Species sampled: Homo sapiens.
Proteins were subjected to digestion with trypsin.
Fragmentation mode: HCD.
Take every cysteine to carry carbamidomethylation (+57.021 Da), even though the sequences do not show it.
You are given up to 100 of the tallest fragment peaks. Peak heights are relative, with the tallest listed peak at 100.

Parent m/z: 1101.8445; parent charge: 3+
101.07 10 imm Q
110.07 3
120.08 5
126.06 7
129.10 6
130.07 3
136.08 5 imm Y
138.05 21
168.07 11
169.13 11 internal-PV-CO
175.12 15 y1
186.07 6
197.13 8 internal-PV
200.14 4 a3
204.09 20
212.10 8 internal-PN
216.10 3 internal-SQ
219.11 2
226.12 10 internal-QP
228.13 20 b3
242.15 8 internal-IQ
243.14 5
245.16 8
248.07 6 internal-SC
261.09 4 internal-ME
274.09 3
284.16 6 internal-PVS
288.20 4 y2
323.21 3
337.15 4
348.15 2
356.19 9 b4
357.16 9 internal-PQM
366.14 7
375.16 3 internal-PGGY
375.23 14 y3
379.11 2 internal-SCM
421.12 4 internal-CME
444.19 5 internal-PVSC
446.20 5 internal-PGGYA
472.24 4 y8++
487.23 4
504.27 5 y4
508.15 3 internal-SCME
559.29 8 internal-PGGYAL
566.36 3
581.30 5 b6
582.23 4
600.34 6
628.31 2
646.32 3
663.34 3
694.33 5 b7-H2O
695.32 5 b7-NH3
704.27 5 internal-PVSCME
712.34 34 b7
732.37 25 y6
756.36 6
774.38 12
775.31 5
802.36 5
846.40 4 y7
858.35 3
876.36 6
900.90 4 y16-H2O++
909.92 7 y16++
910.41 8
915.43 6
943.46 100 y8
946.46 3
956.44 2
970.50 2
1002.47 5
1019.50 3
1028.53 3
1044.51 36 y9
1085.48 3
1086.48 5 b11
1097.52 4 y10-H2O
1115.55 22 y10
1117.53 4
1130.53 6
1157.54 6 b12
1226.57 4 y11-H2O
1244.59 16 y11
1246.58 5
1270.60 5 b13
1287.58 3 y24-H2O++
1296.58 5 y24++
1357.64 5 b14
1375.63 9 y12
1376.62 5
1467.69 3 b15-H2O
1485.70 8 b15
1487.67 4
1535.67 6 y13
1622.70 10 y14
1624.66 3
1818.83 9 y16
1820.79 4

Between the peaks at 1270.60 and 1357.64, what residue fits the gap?
They sit 87.04 apart, and that matches serine (S) (residue mass 87.03).

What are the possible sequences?
GGIQPQMPGGYALSQPVSCMEATPNPMESLR
Posterior probability: 99%